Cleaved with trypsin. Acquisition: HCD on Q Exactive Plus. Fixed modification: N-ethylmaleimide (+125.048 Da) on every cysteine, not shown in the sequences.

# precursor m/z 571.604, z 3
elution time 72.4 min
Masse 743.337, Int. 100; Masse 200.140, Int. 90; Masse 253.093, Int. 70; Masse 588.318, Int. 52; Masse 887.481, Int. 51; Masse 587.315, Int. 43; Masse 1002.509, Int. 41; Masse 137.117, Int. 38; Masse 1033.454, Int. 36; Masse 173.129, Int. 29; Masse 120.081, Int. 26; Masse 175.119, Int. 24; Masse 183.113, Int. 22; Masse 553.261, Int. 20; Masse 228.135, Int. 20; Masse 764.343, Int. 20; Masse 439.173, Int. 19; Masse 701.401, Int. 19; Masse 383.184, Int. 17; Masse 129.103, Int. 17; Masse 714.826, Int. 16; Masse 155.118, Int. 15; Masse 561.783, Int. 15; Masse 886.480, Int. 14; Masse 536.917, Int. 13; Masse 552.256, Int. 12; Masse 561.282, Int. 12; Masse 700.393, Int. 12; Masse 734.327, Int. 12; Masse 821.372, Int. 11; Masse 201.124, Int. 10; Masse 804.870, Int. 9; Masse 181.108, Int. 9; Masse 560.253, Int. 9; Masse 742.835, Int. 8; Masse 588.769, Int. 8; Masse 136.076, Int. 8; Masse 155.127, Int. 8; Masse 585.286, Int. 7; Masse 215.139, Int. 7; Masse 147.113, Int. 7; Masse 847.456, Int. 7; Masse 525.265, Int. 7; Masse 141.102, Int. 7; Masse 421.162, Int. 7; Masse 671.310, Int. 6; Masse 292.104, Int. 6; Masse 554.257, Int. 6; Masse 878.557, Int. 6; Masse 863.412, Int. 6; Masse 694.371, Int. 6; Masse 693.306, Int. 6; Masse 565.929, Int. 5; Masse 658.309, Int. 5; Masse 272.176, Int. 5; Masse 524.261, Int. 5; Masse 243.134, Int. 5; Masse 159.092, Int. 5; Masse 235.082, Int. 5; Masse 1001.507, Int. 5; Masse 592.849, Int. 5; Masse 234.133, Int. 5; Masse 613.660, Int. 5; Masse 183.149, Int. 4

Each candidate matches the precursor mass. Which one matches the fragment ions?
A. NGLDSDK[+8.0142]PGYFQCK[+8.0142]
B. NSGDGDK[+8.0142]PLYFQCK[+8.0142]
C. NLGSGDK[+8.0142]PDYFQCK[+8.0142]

Option C. Ion types: b and y; matched: 5 for A, 4 for B and 10 for C.

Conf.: 99%
Peaks accounted for: [(155.13, "y1"), (383.18, "y2"), (658.31, "y4"), (821.37, "y5"), (1033.45, "y7"), (585.29, "y8++"), (671.31, "y10++"), (714.83, "y11++"), (743.34, "y12++"), (228.14, "b2"), (137.12, "y1-H2O"), (734.33, "y12-H2O++"), (200.14, "a2"), (565.93, "precursor-NH3+++"), (120.08, "F immonium"), (136.08, "Y immonium")]